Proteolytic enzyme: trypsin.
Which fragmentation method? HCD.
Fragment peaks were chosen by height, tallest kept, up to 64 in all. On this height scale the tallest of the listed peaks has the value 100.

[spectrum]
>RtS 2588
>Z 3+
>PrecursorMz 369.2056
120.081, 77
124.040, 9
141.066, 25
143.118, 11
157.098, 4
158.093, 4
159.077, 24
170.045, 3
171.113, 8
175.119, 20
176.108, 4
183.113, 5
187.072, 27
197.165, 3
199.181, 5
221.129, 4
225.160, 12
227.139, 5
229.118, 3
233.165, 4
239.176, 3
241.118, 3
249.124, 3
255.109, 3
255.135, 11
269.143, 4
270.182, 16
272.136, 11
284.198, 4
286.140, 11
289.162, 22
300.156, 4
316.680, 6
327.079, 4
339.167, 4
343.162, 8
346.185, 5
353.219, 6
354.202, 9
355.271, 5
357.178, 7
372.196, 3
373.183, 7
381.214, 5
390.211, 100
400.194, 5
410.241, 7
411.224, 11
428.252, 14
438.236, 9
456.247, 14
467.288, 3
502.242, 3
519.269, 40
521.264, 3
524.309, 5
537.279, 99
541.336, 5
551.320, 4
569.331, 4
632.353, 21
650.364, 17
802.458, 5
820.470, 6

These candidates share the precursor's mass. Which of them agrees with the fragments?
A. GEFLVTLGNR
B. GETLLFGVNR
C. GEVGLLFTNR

GEVGLLFTNR, labeled C.

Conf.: 99%
Fragment annotation:
mz,ion
175.119,y1
289.162,y2
390.211,y3
537.279,y4
269.143,y4^2+
650.364,y5
820.470,y7
187.072,b2
286.140,b3
343.162,b4
456.247,b5
569.331,b6
158.093,y1-17
272.136,y2-17
372.196,y3-18
373.183,y3-17
519.269,y4-18
632.353,y5-18
316.680,y5-18^2+
802.458,y7-18
438.236,b5-18
551.320,b6-18
159.077,a2
428.252,a5
541.336,a6
143.118,internal-GL-28
157.098,internal-VG
171.113,internal-GL
221.129,internal-FT-28
229.118,internal-EV
249.124,internal-FT
270.182,internal-VGL
284.198,internal-GLL
120.081,imm. F